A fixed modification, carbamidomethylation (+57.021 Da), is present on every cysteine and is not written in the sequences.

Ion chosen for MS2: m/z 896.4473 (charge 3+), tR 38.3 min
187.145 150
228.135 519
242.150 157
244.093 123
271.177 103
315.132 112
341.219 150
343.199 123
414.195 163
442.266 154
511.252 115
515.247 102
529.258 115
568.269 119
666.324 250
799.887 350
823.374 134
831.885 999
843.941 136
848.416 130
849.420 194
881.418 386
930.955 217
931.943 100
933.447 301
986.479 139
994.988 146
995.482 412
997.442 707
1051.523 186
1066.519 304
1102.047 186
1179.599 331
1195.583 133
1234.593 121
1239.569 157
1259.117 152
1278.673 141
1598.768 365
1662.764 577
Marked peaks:
y8 997.44
y10 +NK 1239.57
y13 +PYY 1662.76
y13^2 831.89
y14^2 +V 881.42
y15^2 +V 930.96
y16^2 +Q 994.99
y17^2 +L 1051.52
y22^2 1259.12
b3 +AVG 228.14
b5 +AD 414.20
b21^2 1102.05
y8-64 933.45
y13-64 1598.77
y13-64^2 799.89
y13-17^2 823.37
y14-64^2 849.42
y16-17^2 986.48
b7-18 568.27
int LQ 242.15
int GAD 244.09
int QEG 315.13
int LQV 341.22
int TLQ 343.20
int TLQV 442.27
int PYYNK 666.32
Call: AVGADATLQVVPYYNKPTQEGM[Oxidation]YR
Estimated probability: 90%
Lower-ranked matches: none
Mass error: +5.2 ppm
Share of listed intensity explained: 75%
Bond coverage: 11 of 23
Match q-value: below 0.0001
Neutral mass: 2686.320 Da
Residues whose order the peaks leave open: A1-V2, A4-D5, A6-T7, P12-Y14, N15-K16, P17-G21, M22-R24

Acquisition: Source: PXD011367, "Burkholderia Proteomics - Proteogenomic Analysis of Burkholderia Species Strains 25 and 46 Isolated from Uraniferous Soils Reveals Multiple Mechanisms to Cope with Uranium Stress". The sample analysed here came from Burkholderia sp. H5.7(2011). Two Burkholderia strains isolated from uranium-contaminated soil were grown in microcosms with or without uranyl nitrate to study how they cope with uranium stress. Cell proteomes from treated and untreated cultures at day 1, the time of maximum uranium depletion, were compared by label-free shotgun proteomics alongside genome sequencing. Experimental condition: strain: SRS-46; genome: SAMN08567954; material: cells; treatment: untreated (no uranium); dose: 0 µM uranium; time: 1 day; medium: 4 M medium with 0.04% yeast extract. Protein cleavage by trypsin. Measurements were performed with Q Exactive as the instrument.